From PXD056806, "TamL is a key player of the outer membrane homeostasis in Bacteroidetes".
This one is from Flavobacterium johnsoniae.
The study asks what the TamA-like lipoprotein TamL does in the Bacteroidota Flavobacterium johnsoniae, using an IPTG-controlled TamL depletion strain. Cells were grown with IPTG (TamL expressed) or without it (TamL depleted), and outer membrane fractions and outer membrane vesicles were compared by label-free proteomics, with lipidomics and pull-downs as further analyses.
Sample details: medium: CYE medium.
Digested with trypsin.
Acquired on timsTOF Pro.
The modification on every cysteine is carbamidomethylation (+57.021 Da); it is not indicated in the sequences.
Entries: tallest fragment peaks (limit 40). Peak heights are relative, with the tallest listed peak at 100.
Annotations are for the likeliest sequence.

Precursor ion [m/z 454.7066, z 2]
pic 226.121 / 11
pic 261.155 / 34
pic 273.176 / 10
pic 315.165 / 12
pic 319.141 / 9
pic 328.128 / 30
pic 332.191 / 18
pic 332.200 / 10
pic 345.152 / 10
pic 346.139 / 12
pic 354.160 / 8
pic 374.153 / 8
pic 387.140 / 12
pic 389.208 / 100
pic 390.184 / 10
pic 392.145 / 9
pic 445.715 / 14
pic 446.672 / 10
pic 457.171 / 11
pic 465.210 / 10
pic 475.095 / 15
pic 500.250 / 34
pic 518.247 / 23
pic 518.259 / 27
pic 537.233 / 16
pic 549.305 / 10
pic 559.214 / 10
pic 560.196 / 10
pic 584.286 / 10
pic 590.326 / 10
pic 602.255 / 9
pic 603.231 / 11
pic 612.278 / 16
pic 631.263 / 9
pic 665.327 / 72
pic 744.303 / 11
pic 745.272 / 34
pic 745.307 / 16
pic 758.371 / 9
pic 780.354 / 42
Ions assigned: y2 (261.16), y3 (332.19), y4 (389.21), y5 (518.26), y6 (665.33), y7 (780.35), y3-17 (315.17), y5-18 (500.25), b5-18 (559.21), b5-17 (560.20), b7-18 (744.30), b7-17 (745.27), DFE internal (392.15)
First choice: QDFEGANK
Certainty: 99%
Close rivals: none
PTMs: none | Elemental formula: C38H57N11O15 | Calculated mass: 907.4036 Da | Intensity explained: 56% | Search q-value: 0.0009 | Source protein: DUF2892 domain-containing protein (SAMN05444388_10382, A0A1M7DX48) | Protein's organism: Flavobacterium johnsoniae | Observed mass: 907.399 Da | Stretches of unproven order: N7-K8